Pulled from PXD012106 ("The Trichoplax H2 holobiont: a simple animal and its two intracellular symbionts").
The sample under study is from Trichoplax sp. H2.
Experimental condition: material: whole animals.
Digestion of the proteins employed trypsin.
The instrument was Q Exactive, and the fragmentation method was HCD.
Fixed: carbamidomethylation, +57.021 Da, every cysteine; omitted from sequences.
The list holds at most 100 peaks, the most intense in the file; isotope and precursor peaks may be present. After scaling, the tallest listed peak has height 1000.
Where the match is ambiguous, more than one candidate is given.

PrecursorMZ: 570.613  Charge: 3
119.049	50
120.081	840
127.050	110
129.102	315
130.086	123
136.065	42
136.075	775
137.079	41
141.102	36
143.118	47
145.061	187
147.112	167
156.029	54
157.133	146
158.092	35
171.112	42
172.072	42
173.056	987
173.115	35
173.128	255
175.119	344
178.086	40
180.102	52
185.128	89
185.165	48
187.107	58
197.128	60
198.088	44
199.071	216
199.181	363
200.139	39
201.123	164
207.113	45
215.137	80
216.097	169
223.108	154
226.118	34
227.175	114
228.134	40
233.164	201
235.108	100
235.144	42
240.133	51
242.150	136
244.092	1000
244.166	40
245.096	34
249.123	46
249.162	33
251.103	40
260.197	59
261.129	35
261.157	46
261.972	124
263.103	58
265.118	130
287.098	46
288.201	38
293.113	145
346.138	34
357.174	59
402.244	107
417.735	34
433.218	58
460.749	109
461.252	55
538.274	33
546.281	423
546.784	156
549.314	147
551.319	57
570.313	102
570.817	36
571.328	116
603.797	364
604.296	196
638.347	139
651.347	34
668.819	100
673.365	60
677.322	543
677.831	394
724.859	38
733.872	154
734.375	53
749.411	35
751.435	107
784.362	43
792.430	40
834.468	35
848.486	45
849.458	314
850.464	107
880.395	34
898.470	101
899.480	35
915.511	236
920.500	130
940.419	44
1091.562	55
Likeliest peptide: DGALFN[Deamidated]GNAGDKFNIR, probability 99%
Calculated mass: 1708.8169 Da; Bonds covered: 12 of 15; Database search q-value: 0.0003; Source protein: Phosphotransferase (TRIADDRAFT_50939, B3S8Y6); Protein positions: 269-284; Measured neutral mass: 1708.817 Da; Residues the ladder does not order: D1-G2, G7-N8, D11-K12
Peaks accounted for: imm. F (120.081), a2 (145.061), int AL-CO (157.133), y1-NH3 (158.092), int GN (172.072), b2 (173.056), y1 (175.119), int AL (185.128), int NI-CO (200.139), a3 (216.097), int NI (228.134), int LF-CO (233.164), int FN[Deamidated]-CO (235.108), int GAL (242.150), b3 (244.092), b3 isotope (245.096), int LF (261.157), int FN[Deamidated] (263.103), int N[Deamidated]GN (287.098), y2 (288.201), b4 (357.174), y3 (402.244), y8++ (460.749), y8++ isotope (461.252), y10++ (546.281), y10++ isotope (546.784), y4 (549.314), y11++ (603.797), y11++ isotope (604.296), y12-NH3++ (668.819), y12++ (677.322), y13-H2O++ (724.859), y13++ (733.872), y13++ isotope (734.375), y6 (792.430), y7 (849.458), y7 isotope (850.464), y8 (920.500), y10 (1091.562)